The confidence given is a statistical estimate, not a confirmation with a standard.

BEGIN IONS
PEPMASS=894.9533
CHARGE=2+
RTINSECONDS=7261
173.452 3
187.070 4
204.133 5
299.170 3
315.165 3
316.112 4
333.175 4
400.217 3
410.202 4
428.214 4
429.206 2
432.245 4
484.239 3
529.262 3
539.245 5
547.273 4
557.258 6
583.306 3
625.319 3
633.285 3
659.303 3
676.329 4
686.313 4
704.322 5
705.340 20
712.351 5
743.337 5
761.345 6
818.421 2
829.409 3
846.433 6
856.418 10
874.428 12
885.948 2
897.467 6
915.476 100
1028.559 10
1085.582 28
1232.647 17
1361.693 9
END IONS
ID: AGLGEEFGLPIGTDVEGK
How sure: 99%
Alternatives: none in contention
Modified residues: none
Theoretical neutral mass: 1787.8941 Da
Precursor error: -1.2 ppm
Intensity explained: 93%
Bonds covered: 12 of 17
Measured neutral mass: 1787.892 Da
Order taken from the database: A1-G4, G12-T13, G17-K18
Fragment matches:
- y2, 204.133
- y3, 333.175
- y4, 432.245
- y5, 547.273
- y7, 705.340
- y8, 818.421
- y9, 915.476
- y10, 1028.559
- y11, 1085.582
- y12, 1232.647
- y13, 1361.693
- b4, 299.170
- b5, 428.214
- b6, 557.258
- b7, 704.322
- b8, 761.345
- b9, 874.428
- y3-18, 315.165
- y5-18, 529.262
- y9-18, 897.467
- b5-18, 410.202
- b6-18, 539.245
- b7-18, 686.313
- b8-18, 743.337
- b9-18, 856.418
- a5, 400.217
- a7, 676.329
- a9, 846.433
- precursor-18(2+), 885.948
- int. GE, 187.070
- int. GEE, 316.112
- int. PIGTD, 484.239
- int. PIGTDV, 583.306

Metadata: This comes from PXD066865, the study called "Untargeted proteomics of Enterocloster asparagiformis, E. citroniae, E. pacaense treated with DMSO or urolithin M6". Proteolysis was carried out with trypsin. Tandem mass spectra were obtained on Orbitrap Fusion.